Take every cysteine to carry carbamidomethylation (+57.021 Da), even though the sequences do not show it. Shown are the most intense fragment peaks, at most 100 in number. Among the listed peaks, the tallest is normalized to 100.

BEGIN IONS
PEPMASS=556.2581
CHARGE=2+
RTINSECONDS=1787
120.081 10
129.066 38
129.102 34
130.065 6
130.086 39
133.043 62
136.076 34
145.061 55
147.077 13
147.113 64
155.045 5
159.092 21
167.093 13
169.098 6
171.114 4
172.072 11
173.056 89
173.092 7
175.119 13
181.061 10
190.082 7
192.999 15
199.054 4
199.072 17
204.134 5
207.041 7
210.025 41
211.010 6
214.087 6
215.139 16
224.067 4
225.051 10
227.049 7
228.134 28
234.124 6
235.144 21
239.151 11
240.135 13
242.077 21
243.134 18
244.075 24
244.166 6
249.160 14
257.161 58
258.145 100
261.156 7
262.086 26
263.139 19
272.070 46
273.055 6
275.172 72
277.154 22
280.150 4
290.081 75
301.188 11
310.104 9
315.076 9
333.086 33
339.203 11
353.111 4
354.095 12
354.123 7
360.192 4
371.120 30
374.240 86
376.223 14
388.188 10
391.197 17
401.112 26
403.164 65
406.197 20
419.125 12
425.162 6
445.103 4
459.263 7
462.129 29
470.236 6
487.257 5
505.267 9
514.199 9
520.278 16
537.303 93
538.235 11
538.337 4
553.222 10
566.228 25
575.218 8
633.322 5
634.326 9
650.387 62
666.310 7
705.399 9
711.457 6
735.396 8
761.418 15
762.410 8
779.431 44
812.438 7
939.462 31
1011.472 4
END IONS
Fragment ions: 147.113 y_1 +K, 275.172 y_2 +Q, 374.240 y_3 +V, 537.303 y_4 +Y, 650.387 y_5 +L, 779.431 y_6 +E, 939.462 y_7 +C, 470.236 y_7^2, 173.056 b_1 +[+43.0058]-E, 333.086 b_2 +C, 462.129 b_3 +E, 575.218 b_4 +L, 129.102 y_1-H2O, 130.086 y_1-NH3, 257.161 y_2-H2O, 258.145 y_2-NH3, 520.278 y_4-NH3, 761.418 y_6-H2O, 762.410 y_6-NH3, 315.076 b_2-H2O, 145.061 a_1, 215.139 internal-EL-CO, 228.134 internal-VQ, 235.144 internal-YV-CO, 243.134 internal-EL, 249.160 internal-LY-CO, 262.086 internal-CE-CO, 263.139 internal-YV, 272.070 internal-CE-H2O, 277.154 internal-LY, 290.081 internal-CE, 376.223 internal-LYV, 388.188 internal-ELY-H2O, 391.197 internal-YVQ, 403.164 internal-CEL, 406.197 internal-ELY, 505.267 internal-ELYV, 566.228 internal-CELY, 133.043 imm. C(cam), 136.076 imm. Y
Best hit: [+43.0058]-ECELYVQK - 0.99
Mods: carbamylation on the N-terminus; Calculated mass: 1110.5016 Da; Mass error: +0.1 ppm; Bonds covered: 7 of 7; Protein: cAMP-dependent protein kinase type I-alpha regulatory subunit (PRKAR1A, P10644); Species: Homo sapiens

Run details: Source species: Homo sapiens. The proteins underwent trypsin digestion. Fragmentation mode: HCD.